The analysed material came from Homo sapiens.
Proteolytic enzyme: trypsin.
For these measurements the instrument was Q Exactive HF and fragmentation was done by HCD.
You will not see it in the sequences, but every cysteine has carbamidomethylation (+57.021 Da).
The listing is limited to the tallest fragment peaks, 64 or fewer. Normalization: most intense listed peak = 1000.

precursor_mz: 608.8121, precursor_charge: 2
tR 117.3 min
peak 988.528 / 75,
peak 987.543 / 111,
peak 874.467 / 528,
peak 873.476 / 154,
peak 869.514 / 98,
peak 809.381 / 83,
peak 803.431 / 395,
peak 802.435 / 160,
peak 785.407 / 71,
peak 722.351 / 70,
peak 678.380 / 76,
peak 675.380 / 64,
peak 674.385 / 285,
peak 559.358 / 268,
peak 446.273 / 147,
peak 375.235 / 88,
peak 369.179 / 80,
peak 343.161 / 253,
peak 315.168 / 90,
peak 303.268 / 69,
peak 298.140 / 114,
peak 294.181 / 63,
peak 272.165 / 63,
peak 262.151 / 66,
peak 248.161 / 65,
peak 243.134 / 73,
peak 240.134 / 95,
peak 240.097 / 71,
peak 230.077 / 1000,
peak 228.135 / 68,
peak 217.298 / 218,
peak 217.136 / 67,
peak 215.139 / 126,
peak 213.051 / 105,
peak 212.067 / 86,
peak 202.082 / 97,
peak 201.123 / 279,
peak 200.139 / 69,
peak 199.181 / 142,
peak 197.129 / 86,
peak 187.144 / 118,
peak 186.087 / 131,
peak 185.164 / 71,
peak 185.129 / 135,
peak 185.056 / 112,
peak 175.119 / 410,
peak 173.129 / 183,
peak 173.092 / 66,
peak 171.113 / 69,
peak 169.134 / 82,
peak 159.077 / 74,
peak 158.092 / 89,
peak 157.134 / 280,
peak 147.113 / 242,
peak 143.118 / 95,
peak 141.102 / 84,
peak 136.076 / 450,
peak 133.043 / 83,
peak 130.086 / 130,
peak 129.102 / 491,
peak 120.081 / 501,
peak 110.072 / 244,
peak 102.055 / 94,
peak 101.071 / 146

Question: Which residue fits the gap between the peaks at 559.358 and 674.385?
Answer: Here the gap is 115.027, a match for aspartate (D) with its residue mass of 115.027.

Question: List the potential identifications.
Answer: {"DNLAQ[+0.9840]DLATVR": 0.99}

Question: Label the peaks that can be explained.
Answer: 158.092 y1-NH3, 175.119 y1, 202.082 a2, 212.067 b2-H2O, 213.051 b2-NH3, 230.077 b2, 315.168 a3, 343.161 b3, 375.235 y3, 446.273 y4, 559.358 y5, 674.385 y6, 803.431 y7, 874.467 y8, 987.543 y9

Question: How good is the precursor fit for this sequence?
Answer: +0.1 ppm, based on a calculated m/z of 608.8120.

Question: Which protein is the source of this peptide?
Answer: Glial fibrillary acidic protein (GFAP, P14136), residues 142 to 152.

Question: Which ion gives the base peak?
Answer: m/z 230.077 is labelled b2, which refers to the first 2 residues (DN), charge 1+.